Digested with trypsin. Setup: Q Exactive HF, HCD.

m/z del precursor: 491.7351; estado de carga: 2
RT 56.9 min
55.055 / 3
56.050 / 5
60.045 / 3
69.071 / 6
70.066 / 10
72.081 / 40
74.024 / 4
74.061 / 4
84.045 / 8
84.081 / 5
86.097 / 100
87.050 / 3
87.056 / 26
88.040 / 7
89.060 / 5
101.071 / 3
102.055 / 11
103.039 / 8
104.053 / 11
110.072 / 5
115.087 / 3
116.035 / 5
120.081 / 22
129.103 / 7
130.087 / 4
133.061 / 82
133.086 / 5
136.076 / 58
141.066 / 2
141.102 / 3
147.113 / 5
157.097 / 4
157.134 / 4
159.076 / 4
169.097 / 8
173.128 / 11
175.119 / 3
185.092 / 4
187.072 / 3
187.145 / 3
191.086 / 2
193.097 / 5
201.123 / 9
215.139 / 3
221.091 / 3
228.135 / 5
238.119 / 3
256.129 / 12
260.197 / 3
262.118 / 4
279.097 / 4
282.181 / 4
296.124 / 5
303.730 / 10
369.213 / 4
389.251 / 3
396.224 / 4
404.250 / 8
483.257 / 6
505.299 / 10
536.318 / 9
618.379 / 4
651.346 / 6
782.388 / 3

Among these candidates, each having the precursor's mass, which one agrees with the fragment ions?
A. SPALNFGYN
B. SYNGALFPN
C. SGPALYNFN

A fits best. Matched b and y ions stand at 6 for A, 1 for B and 1 for C.

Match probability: 99%
Annotation: a1 at 60.05, P immonium at 70.07, L/I immonium at 86.10, N immonium at 87.06, y1-NH3 at 116.04, F immonium at 120.08, y1 at 133.06, Y immonium at 136.08, int. PA-CO at 141.10, a2 at 157.10, int. PA at 169.10, b2 at 185.09, int. GY-CO at 193.10, int. GY at 221.09, a3 at 228.14, b3-H2O at 238.12, b3 at 256.13, int. NF at 262.12, y2-NH3 at 279.10, int. PAL at 282.18, y2 at 296.12, b4 at 369.21, int. PALN at 396.22, b5 at 483.26